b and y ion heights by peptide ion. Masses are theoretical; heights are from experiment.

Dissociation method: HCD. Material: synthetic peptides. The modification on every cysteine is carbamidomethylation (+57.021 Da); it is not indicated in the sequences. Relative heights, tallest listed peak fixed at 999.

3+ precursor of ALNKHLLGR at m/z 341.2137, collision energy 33
175.1190	410	y_1
185.1284	70	b_2
232.1404	250	y_2
298.1874	380	y_5++
299.1714	20	b_3
339.2083	20	b_6++
345.2245	679	y_3
362.2348	60	y_6++
419.2563	140	y_7++
424.2610	10	b_8++
427.2664	20	b_4
458.3085	999	y_4
475.7983	40	y_8++
564.3253	10	b_5
595.3674	969	y_5
723.4624	100	y_6
837.5054	30	y_7

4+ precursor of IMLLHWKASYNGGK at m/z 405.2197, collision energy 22
147.1128	20	y_1
204.1343	10	y_2
245.1318	100	b_2
261.1557	60	y_3
358.2159	10	b_3
375.1987	40	y_4
383.1930	80	y_10+++
412.7167	10	y_8++
420.8876	40	y_11+++
453.2410	20	b_11+++
458.5823	410	y_12+++
491.2553	10	b_13+++
502.2625	999	y_13+++
505.7563	70	y_9++
538.2620	20	y_5
574.2858	180	y_10++
625.2940	40	y_6
630.8278	290	y_11++
687.3699	160	y_12++
696.3311	50	y_7
824.4261	20	y_8
1010.5054	20	y_9

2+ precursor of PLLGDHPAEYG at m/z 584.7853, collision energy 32
211.1441	999	b_2
239.1026	350	y_2
317.1714	60	b_6++
324.2282	110	b_3
365.6978	60	b_7++
368.1452	50	y_3
381.2496	30	b_4
401.2163	230	b_8++
465.7376	609	b_9++
496.2766	100	b_5
536.2351	420	y_5
547.2693	80	b_10++
633.3355	460	b_6
673.2940	70	y_6
730.3882	30	b_7
788.3210	40	y_7
801.4254	110	b_8
845.3424	320	y_8
930.4680	350	b_9
958.4265	929	y_9
1071.5105	340	y_10

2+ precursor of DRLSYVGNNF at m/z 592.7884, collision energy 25
166.0863	180	y_1
272.1353	40	b_2
280.1292	200	y_2
367.6952	30	b_6++
394.1721	30	y_3
396.2060	10	b_7++
451.1936	80	y_4
453.2274	40	b_8++
472.2514	120	b_4
510.2489	160	b_9++
550.2620	70	y_5
635.3148	430	b_5
713.3253	20	y_6
734.3832	999	b_6
791.4046	250	b_7
905.4476	460	b_8
1019.4905	250	b_9